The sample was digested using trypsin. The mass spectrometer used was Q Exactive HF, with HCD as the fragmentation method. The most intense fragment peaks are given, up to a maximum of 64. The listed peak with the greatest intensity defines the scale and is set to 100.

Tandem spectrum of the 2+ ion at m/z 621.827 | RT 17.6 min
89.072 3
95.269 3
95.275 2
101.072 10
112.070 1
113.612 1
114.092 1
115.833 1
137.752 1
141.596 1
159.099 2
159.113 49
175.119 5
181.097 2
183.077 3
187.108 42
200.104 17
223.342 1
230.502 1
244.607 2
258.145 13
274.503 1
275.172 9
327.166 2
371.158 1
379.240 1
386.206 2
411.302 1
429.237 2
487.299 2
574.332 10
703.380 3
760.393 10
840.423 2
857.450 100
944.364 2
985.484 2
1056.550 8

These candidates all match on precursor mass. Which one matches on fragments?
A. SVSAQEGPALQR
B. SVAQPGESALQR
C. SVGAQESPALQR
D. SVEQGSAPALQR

B
Matched b and y ions by option: 4 for A, 10 for B, 4 for C and 4 for D.

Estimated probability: 0.99
Matched peaks: Q immonium = 101.072; a2 = 159.113; y1 = 175.119; b2 = 187.108; AQ internal = 200.104; b3 = 258.145; PGES internal = 371.158; b4 = 386.206; y4 = 487.299; y5 = 574.332; y6 = 703.380; y7 = 760.393; y8-NH3 = 840.423; y8 = 857.450; y10 = 1056.550